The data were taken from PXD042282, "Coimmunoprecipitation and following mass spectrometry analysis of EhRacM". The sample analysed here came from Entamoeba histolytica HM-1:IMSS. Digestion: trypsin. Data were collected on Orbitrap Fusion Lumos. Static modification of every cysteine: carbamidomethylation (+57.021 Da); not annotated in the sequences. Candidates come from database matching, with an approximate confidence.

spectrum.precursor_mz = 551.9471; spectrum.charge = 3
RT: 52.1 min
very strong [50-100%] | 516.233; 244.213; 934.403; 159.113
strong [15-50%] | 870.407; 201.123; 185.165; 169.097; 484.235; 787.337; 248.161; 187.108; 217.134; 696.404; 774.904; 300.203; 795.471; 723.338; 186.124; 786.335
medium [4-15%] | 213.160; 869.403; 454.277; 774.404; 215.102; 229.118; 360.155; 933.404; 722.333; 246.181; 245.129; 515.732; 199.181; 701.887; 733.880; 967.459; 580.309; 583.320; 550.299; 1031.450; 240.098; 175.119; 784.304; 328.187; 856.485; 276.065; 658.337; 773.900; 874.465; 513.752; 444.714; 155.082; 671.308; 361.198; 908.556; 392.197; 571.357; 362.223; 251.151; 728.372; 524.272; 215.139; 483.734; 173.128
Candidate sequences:
- IDCNDQLVLEHAVK, probability 99%
Modifications: only the fixed ones
Elemental formula: C70H116N20O24S
Theoretical neutral mass: 1652.8192 Da
Precursor error: +0.2 ppm
Intensity explained: 17%
Bonds covered: 8 of 13
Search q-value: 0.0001
Neutral mass: 1652.819 Da
Marked peaks: 246.18 = y2, 159.11 = y3^2, 454.28 = y4, 583.32 = y5, 696.40 = y6, 795.47 = y7, 908.56 = y8, 229.12 = b2, 201.12 = a2
Another precursor seems to contribute: APFDM[+15.9949]FETK (2+), giving 169.10 = b2, 248.16 = y2, 524.27 = y4, 671.31 = y5, 786.34 = y6, 933.40 = y7